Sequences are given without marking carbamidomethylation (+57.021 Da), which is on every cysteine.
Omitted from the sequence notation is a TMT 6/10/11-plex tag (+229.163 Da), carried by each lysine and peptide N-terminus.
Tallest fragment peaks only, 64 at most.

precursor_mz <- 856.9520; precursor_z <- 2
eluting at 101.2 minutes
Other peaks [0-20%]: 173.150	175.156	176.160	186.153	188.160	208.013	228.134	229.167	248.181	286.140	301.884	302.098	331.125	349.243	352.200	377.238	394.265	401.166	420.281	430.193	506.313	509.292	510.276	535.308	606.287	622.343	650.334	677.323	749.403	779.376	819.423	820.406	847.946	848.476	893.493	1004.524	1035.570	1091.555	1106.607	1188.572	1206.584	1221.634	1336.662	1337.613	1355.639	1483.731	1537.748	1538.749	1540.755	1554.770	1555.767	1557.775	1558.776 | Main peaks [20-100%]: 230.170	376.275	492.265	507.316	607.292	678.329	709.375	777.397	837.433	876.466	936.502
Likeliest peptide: FDDAVVQSDMK, 99%
PTMs: only the fixed ones
Formula: C69[13C]8H123N15[15N]2O24S
Calculated mass: 1711.8857 Da
Matched intensity: 87%
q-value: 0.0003
Protein match: Heat shock cognate 71 kDa protein (Hspa8, P63017)
Residues: 78-88
Organism: Mus musculus
Neutral mass: 1711.889 Da
Assigned peaks: 228.134 -> int. VQ, 230.170 -> intact tag, 286.140 -> int. DAV, 302.098 -> int. DDA, 331.125 -> int. QSD, 349.243 -> a1, 376.275 -> y1, 377.238 -> b1, 401.166 -> int. DDAV, 430.193 -> int. VQSD, 492.265 -> b2, 507.316 -> y2, 607.292 -> b3, 622.343 -> y3, 650.334 -> a4, 678.329 -> b4, 709.375 -> y4, 749.403 -> a5, 777.397 -> b5, 819.423 -> y5-18, 820.406 -> y5-17, 837.433 -> y5, 847.946 -> parent-18^2, 848.476 -> a6, 876.466 -> b6, 936.502 -> y6, 1004.524 -> b7, 1035.570 -> y7, 1091.555 -> b8, 1106.607 -> y8, 1188.572 -> b9-18, 1206.584 -> b9, 1221.634 -> y9, 1336.662 -> y10, 1337.613 -> b10

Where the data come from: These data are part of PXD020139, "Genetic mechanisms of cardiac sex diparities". Organism: Mus musculus. The study examines sex differences in mouse heart proteomes across the genetically diverse Collaborative Cross founder strains, in four core genotypes mice separating hormonal from chromosomal effects, and in embryonic day 9.5 hearts. Adult hearts were quantified with TMT 10-plex sets mixing sexes and strains or genotypes; embryonic hearts were analysed label-free. Sample details: material: heart; mixed conditions: sexes and strains or genotypes in one TMT set; fraction: 3. The proteins had been digested by trypsin. Instrument = Q Exactive HF; fragmentation = HCD.